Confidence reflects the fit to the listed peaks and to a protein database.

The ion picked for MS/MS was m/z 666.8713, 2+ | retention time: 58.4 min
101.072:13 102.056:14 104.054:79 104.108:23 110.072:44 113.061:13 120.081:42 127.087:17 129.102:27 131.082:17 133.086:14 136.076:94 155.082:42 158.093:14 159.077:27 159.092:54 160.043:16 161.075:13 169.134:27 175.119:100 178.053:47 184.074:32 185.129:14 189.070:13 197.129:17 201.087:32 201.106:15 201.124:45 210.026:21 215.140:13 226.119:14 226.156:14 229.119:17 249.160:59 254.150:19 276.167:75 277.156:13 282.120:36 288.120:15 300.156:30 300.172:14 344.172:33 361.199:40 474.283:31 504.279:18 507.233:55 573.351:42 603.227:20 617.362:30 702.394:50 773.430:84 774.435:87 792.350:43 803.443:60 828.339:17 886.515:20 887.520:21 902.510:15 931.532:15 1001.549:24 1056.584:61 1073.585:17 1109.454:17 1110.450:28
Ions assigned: 175.119 y(1) +R | 276.167 y(2) +T | 504.279 y(4) +LD | 617.362 y(5) +L | 803.443 y(6) +W | 902.510 y(7) +V | 1056.584 y(9) +GP | 277.156 b(2) +LY | 158.093 y(1)-NH3 | 249.160 a(2) | 254.150 internal GPV | 136.076 Imm-Y | 159.092 Imm-W
Best candidate: LYGPVWLLDTR
Chance of being right: 99%
Modified residues: none; Chemical formula: C64H97N15O16; Calculated mass: 1331.7238 Da; Precursor error: +3.2 ppm; Explained intensity: 30%; Bonds covered: 7 of 10; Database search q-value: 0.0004; Precursor neutral mass: 1331.728 Da; Stretches of unproven order: L1-Y2, G3-P4, L8-D9

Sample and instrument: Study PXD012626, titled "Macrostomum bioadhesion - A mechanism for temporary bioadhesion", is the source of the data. The sample derives from Macrostomum lignano. The sample: strain: DV1; material: tail tissue; extract: deglycosylated. Digestion was done with trypsin. Acquired on Q Exactive with HCD.